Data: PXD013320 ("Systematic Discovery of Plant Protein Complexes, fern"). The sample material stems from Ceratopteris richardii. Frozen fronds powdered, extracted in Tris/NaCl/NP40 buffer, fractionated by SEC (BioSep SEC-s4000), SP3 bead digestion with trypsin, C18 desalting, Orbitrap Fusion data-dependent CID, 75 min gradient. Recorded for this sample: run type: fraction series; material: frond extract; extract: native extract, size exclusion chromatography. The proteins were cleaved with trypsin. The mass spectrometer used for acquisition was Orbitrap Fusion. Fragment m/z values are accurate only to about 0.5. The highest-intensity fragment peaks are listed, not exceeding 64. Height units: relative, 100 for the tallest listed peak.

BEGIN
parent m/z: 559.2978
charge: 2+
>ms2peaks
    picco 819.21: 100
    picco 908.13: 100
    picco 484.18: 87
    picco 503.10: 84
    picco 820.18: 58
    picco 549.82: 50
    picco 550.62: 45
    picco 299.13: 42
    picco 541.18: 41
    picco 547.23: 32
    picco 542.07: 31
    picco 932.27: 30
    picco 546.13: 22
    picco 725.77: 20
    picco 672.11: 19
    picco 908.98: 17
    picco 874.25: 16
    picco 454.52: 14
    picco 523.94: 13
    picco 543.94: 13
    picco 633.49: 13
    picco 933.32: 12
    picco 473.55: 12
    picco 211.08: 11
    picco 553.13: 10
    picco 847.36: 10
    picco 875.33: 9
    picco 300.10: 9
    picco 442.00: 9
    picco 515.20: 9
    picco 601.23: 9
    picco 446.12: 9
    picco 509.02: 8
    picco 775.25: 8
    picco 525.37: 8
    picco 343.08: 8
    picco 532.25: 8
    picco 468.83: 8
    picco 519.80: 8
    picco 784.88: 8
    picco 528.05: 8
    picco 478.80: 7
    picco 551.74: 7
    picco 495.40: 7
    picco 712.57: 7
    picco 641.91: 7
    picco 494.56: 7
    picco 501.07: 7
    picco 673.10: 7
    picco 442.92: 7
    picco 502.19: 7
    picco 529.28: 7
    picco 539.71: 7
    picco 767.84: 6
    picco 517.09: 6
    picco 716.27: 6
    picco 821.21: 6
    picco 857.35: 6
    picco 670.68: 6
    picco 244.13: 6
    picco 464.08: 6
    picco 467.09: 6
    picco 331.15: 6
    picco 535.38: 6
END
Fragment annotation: 244.13 is y2; 343.08 is y3; 601.23 is y5; 672.11 is y6; 819.21 is y7; 932.27 is y8; 299.13 is b3; 446.12 is b4; 517.09 is b5; 775.25 is b7; 874.25 is b8; 857.35 is b8-17; 549.82 is precursor-18(2+); 673.10 is y6 isotope; 820.18 is y7 isotope; 875.33 is b8 isotope; 933.32 is y8 isotope
Sequence: NAIFAEEVPK - almost certain, 99%
Formula: C51H80N12O16
Theoretical neutral mass: 1116.5815 Da
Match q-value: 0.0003
Observed mass: 1116.581 Da
Residues whose order the peaks leave open: N1-A2, P9-K10